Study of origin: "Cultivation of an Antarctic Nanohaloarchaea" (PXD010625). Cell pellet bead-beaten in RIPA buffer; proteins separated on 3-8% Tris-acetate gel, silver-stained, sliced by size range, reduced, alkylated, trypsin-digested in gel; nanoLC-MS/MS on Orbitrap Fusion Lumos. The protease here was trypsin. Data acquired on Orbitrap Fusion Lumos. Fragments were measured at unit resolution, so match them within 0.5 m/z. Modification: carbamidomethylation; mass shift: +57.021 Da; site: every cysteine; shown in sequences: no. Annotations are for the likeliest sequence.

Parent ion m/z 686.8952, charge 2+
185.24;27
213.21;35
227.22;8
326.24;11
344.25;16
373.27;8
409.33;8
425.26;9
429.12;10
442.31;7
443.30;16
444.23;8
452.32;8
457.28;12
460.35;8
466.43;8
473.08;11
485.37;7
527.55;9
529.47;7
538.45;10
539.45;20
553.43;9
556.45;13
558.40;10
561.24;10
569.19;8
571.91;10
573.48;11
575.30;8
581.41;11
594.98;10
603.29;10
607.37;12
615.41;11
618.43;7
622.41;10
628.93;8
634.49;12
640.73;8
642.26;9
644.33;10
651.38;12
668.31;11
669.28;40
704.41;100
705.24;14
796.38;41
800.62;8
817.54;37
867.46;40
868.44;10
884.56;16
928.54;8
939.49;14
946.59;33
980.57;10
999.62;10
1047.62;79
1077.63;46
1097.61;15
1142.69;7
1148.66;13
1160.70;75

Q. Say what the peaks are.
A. {"y4": 460.35, "y5 +F": 607.37, "y6 +P": 704.41, "y7 +L": 817.54, "y8 +E": 946.59, "y9 +T": 1047.62, "y10 +I": 1160.70, "b2 +IV": 213.21, "b3 +I": 326.24, "b5 +TE": 556.45, "y4-H2O": 442.31, "y4-NH3": 443.30, "y7-NH3": 800.62, "y8-H2O": 928.54, "y10-H2O": 1142.69, "b5-H2O": 538.45, "b6-H2O": 651.38, "a2": 185.24, "y6 13C": 705.24}

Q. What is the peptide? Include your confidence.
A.
1. IVITELPFQANK, probability 0.99